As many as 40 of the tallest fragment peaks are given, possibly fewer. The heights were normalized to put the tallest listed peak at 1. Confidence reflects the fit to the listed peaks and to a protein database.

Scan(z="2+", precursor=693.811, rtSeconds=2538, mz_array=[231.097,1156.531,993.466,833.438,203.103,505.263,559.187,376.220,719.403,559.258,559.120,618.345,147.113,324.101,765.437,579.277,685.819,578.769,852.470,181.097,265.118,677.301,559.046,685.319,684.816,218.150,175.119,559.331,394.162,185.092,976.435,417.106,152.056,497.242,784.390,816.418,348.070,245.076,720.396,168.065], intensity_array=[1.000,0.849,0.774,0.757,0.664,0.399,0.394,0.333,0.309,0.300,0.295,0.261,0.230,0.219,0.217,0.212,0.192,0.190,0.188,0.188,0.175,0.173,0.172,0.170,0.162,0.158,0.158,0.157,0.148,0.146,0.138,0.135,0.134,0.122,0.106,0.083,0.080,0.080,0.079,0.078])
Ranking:
1. TEYC(cam)NTIEGTAK (confidence 99%)
Modified residues: carbamidomethylation on C4
Theoretical neutral mass: 1385.6133 Da
Intensity explained: 64%
Bonds covered: 8 of 11
Source protein: Dynamin-1-like protein (DNM1L, O00429)
Protein positions: 342-353
Species: Homo sapiens
Neutral mass: 1385.607 Da
Peaks accounted for: 147.113 y1; 203.103 a2; 218.150 y2; 231.097 b2; 324.101 int(YC(cam)); 376.220 y4; 394.162 b3; 497.242 y9++; 505.263 y5; 578.769 y10++; 618.345 y6; 684.816 prec-H2O++; 685.319 prec-H2O++ 13C; 685.819 prec-H2O++ 13C2; 816.418 y8-NH3; 833.438 y8; 976.435 y9-NH3; 993.466 y9; 1156.531 y10

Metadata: This sample is of Homo sapiens origin. Recorded for this sample: strain: NB4; material: cells; medium: RPMI-1640; method: label-free nanoLC-MS/MS, Q Exactive, Top10 HCD. The spectra were recorded with HCD fragmentation.